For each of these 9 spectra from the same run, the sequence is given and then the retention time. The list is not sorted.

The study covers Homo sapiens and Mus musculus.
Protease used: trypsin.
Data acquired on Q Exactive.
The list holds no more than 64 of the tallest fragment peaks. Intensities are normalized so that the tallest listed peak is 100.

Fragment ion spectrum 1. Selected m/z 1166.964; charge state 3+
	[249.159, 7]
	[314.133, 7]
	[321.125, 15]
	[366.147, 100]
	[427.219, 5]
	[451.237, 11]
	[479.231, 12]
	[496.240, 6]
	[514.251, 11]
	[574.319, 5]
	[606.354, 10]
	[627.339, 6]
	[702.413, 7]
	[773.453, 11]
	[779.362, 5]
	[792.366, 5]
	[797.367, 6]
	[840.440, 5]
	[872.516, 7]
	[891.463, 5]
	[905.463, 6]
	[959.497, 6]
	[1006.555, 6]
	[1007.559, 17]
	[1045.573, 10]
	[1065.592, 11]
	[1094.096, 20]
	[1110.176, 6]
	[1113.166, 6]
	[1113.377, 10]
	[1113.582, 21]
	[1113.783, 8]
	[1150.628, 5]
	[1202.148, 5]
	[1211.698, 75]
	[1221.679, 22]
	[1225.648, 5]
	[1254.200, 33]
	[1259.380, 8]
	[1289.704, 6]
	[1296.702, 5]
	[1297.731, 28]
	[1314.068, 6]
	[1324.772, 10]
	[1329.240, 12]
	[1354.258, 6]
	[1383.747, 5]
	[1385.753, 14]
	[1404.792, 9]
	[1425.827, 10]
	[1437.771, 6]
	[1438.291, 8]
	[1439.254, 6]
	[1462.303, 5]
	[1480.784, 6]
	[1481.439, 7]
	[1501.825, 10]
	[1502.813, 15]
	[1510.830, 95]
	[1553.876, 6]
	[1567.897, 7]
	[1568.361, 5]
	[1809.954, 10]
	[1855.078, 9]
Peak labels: y5 (574.32), y6 (702.41), y7 (773.45), y8 (872.52), y11 (1211.70), y11²⁺ (606.35), y12 (1324.77), y13 (1425.83), y14 (1553.88), y17 (1855.08), y23²⁺ (1254.20), y24²⁺ (1297.73), y25²⁺ (1354.26), y26²⁺ (1404.79), y27²⁺ (1462.30), y28²⁺ (1510.83), b3 (366.15), b4 (479.23), b7 (792.37), y28-H2O²⁺ (1501.83), a4 (451.24), internal-PDT (314.13), internal-LPDT (427.22), internal-PDTLS (514.25)
Rank 1: AMYLPDTLSPADQLKSTLQTLPEIVAKEAQVK - 0.99
Eluted at 138.1 min

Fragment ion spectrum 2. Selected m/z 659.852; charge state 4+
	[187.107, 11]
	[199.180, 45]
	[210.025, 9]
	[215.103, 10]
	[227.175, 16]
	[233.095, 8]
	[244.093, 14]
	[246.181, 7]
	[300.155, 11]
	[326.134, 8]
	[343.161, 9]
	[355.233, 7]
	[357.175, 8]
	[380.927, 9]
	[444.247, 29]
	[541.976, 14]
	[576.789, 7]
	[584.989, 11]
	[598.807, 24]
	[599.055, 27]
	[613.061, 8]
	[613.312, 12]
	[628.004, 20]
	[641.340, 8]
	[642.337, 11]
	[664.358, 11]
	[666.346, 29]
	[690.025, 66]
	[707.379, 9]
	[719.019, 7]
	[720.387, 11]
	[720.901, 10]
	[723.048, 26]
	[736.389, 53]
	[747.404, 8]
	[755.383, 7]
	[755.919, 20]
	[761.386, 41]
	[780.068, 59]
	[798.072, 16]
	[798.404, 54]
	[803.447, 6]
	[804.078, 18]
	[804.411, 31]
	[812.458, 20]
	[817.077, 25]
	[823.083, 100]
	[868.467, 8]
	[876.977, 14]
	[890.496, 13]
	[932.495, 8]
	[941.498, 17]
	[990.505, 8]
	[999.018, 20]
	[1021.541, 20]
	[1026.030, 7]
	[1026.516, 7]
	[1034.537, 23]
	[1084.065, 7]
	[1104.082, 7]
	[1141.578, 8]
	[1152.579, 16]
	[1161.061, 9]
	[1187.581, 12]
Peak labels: y7²⁺ (444.25), y12²⁺ (720.39), y13²⁺ (755.92), y14²⁺ (812.46), y14³⁺ (541.98), y15²⁺ (876.98), y15³⁺ (584.99), y16²⁺ (941.50), y16³⁺ (628.00), y17²⁺ (999.02), y17³⁺ (666.35), y18²⁺ (1034.54), y18³⁺ (690.03), y19²⁺ (1084.07), y19³⁺ (723.05), y20²⁺ (1141.58), y20³⁺ (761.39), y21³⁺ (804.08), b2 (227.18), b3 (355.23), b7 (755.38), y13-NH3²⁺ (747.40), y14-H2O²⁺ (803.45), y15-NH3²⁺ (868.47), y16-H2O²⁺ (932.50), y17-NH3²⁺ (990.51), y18-NH3²⁺ (1026.03), a2 (199.18), internal-DV-CO (187.11), internal-DV (215.10), internal-QD (244.09), internal-QDV (343.16), internal-LQD (357.18), y21³⁺ isotope (804.41)
Rank 1: ILQDVADEEIAALPRDSC(+57.02)PVRIR - 0.99
Eluted at 116.7 min

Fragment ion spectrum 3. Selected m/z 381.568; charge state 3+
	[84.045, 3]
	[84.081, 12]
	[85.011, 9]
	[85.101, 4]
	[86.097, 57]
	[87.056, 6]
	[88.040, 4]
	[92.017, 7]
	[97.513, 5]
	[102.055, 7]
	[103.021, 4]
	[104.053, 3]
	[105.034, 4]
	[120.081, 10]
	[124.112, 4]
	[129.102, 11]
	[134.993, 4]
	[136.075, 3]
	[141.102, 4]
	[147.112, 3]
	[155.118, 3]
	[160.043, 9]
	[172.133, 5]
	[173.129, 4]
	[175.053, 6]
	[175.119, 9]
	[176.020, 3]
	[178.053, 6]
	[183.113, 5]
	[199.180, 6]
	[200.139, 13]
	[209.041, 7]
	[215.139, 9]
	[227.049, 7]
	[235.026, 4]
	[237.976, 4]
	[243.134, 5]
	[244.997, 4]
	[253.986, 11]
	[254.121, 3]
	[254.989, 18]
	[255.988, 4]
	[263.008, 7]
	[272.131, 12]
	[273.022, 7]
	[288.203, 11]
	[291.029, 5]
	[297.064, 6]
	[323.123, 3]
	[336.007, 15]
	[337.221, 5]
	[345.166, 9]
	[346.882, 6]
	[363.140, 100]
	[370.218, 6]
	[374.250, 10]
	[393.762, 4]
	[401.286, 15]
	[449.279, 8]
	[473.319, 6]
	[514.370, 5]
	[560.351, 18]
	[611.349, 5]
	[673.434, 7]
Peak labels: y1 (147.11), y3 (374.25), y4 (473.32), y5 (560.35), y6 (673.43), y6²⁺ (337.22), y7²⁺ (393.76), y1-H2O (129.10), y8-H2O²⁺ (449.28), a1 (87.06), a2 (200.14), imm(E-H2O) (84.05), imm(K-NH3) (84.08), imm(L/I) (86.10), imm(E) (102.06)
Rank 1: NLELLSVARK - 0.99
Eluted at 82.6 min

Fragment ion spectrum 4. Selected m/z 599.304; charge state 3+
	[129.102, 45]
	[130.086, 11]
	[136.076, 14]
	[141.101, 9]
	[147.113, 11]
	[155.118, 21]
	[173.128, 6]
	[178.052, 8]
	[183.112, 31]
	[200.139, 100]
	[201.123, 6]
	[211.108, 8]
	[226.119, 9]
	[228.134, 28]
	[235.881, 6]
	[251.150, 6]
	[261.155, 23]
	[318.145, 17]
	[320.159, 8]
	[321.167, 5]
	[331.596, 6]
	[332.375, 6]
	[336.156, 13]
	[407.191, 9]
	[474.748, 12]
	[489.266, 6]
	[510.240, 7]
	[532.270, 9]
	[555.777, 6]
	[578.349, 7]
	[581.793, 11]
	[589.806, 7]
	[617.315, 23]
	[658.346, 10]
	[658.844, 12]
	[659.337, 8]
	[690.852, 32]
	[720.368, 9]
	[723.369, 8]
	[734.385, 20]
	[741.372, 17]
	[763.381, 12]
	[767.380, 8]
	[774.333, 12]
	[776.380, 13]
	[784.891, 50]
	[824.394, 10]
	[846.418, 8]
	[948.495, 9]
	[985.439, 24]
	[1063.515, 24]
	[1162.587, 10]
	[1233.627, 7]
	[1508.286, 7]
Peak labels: y1 (147.11), y2 (261.16), y6 (763.38), y8 (948.50), y8²⁺ (474.75), y9 (1063.52), y9²⁺ (532.27), y10 (1162.59), y10²⁺ (581.79), y11 (1233.63), y11²⁺ (617.32), y12²⁺ (690.85), y13²⁺ (741.37), y14²⁺ (784.89), b2 (228.13), y1-H2O (129.10), y1-NH3 (130.09), y14-NH3²⁺ (776.38), b2-NH3 (211.11), a2 (200.14), internal-LS-CO (173.13), internal-LS-H2O (183.11), internal-LS (201.12), internal-STF-H2O (318.15), internal-TFA (320.16), internal-STF (336.16), internal-STFA (407.19)
Rank 1: NLSTFAVDGKDC(+57.02)KVNK - 0.99
Eluted at 62.2 min

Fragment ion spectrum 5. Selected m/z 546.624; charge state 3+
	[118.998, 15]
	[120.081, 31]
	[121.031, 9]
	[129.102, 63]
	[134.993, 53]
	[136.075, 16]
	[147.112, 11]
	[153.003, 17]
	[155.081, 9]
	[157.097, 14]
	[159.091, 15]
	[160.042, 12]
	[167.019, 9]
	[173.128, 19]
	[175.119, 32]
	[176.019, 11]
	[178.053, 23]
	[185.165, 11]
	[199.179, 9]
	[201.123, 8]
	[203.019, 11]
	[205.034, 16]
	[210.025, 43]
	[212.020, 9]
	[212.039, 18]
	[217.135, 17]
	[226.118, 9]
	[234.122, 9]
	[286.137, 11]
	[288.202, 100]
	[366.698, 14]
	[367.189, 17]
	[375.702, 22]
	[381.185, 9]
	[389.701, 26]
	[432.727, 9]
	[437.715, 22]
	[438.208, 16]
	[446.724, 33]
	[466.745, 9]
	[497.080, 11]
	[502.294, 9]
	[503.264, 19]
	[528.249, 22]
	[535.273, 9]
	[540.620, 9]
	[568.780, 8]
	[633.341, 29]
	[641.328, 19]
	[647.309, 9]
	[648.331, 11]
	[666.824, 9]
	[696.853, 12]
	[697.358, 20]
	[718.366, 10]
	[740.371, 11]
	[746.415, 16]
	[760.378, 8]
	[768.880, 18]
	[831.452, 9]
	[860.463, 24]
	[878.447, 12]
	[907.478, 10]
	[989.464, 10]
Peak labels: y1 (175.12), y2 (288.20), y4 (502.29), y5 (633.34), y6 (746.42), y7 (860.46), b4 (528.25), b5 (641.33), b6²⁺ (389.70), b7²⁺ (446.72), b8²⁺ (503.26), b9²⁺ (568.78), b6-H2O (760.38), b6-NH3²⁺ (381.19), b7-H2O²⁺ (437.72), b7-NH3²⁺ (438.21), b11-H2O²⁺ (666.82), parent-H2O³⁺ (540.62)
Rank 1: QQRDLHNLMVDLR - 0.99
Eluted at 94.0 min

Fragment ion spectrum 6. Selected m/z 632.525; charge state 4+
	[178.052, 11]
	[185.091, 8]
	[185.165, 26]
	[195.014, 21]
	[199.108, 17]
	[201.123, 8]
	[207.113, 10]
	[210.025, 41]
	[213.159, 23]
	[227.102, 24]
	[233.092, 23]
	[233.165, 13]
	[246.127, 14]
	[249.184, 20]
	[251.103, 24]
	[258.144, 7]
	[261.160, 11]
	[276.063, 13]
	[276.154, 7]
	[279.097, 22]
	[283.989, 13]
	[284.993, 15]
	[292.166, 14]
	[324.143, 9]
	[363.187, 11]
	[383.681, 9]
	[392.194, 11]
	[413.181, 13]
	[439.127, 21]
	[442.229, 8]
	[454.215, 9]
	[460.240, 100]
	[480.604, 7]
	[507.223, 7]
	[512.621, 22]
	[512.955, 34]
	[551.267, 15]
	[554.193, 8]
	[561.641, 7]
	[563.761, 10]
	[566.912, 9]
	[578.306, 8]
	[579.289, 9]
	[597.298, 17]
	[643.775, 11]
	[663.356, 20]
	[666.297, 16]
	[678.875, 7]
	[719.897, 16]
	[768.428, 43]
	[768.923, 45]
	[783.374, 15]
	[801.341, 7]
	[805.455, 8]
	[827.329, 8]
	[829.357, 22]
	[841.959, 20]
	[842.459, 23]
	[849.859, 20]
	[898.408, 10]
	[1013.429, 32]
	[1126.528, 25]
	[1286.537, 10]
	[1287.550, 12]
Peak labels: y2 (276.15), y3 (363.19), y4 (460.24), y5 (597.30), y6 (783.37), y6²⁺ (392.19), y7 (898.41), y8 (1013.43), y8²⁺ (507.22), y9 (1126.53), y9²⁺ (563.76), y10 (1286.54), y10²⁺ (643.78), y12²⁺ (801.34), y13²⁺ (849.86), y13³⁺ (566.91), b2 (279.10), b3 (439.13), b6 (829.36), y2-H2O (258.14), y4-H2O (442.23), y5-H2O (579.29), y6-NH3²⁺ (383.68), a2 (251.10), internal-PEW (413.18), internal-C(+57.02)YKV (551.27), y10 isotope (1287.55)
Rank 1: YDC(+57.02)YKVPEWC(+57.02)LDDWHPSEK - 0.99
Eluted at 119.6 min

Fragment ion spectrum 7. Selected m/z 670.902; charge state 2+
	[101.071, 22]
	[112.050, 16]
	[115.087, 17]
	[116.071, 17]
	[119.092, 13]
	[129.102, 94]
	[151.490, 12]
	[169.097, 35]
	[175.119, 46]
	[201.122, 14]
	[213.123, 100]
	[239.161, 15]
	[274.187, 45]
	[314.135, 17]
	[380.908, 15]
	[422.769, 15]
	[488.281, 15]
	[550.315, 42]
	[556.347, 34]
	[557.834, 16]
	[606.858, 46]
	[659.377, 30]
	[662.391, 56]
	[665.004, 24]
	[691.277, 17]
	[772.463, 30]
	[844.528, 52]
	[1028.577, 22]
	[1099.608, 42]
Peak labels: y1 (175.12), y2 (274.19), y5 (659.38), y6 (772.46), y8 (1028.58), y9 (1099.61), y9²⁺ (550.32), y10²⁺ (606.86), parent-NH3²⁺ (662.39), imm(Q) (101.07)
Rank 1: KLAQQIKQEVR - 0.99
Eluted at 50.9 min

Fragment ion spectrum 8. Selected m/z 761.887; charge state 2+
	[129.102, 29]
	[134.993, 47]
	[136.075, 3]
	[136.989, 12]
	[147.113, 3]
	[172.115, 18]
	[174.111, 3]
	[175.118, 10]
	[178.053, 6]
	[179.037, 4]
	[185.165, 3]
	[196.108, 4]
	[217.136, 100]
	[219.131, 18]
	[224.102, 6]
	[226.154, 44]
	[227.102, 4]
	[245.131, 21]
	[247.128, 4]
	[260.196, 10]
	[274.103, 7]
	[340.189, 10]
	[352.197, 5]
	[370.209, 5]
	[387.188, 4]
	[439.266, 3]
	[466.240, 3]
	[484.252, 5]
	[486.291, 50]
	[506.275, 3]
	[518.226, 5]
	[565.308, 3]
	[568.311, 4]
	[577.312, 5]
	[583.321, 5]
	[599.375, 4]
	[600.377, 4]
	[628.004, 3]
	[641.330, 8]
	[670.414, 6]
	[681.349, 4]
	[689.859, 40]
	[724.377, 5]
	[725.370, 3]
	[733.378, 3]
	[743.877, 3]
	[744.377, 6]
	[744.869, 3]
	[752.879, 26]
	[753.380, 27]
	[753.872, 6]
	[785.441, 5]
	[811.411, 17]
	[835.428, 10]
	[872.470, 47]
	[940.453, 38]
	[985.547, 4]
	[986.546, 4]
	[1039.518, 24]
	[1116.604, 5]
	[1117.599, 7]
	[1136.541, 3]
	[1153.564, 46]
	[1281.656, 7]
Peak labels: y1 (175.12), y4 (506.28), y5 (577.31), y6 (724.38), y7 (811.41), y8 (940.45), y9 (1039.52), y10 (1153.56), y11 (1281.66), y11²⁺ (641.33), y12²⁺ (689.86), y13²⁺ (733.38), b4 (370.21), b5 (484.25), b6 (583.32), y10-NH3 (1136.54), y12-NH3²⁺ (681.35), b3-H2O (224.10), b4-H2O (352.20), b5-H2O (466.24), b6-H2O (565.31), parent-H2O²⁺ (752.88), parent-NH3²⁺ (753.38), internal-PKNV (439.27), internal-PKNVE (568.31)
Rank 1: GSPKNVESFASMLR - 0.99
Eluted at 101.2 min

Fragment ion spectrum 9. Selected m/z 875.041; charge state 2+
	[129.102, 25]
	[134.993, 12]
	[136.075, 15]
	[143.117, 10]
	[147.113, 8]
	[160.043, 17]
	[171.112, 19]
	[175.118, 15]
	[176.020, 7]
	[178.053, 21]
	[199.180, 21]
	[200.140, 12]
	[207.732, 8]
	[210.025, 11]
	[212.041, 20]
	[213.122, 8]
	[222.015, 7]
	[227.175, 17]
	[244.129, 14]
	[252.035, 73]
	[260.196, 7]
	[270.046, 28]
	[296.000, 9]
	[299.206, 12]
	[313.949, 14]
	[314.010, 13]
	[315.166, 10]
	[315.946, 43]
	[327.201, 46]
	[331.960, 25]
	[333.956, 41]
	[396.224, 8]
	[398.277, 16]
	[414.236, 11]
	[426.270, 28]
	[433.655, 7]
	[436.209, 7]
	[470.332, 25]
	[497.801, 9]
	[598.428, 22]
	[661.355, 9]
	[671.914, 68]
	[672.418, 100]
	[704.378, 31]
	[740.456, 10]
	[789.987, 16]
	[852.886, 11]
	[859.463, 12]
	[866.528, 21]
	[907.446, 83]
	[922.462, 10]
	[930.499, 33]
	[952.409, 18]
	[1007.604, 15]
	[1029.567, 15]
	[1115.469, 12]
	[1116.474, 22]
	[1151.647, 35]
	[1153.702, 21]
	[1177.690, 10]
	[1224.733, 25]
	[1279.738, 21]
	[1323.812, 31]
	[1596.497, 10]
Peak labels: y1 (147.11), y2 (260.20), y4 (470.33), y5 (598.43), y11 (1153.70), y12 (1224.73), y13 (1323.81), y15²⁺ (740.46), y16²⁺ (789.99), b2 (171.11), b4 (327.20), b5 (426.27), b13 (1151.65), b14 (1279.74), y1-H2O (129.10), a2 (143.12), a4 (299.21), a5 (398.28), parent-NH3²⁺ (866.53)
Rank 1: AVVGVVAGGGRIDKPILK - 0.99
Eluted at 79.9 min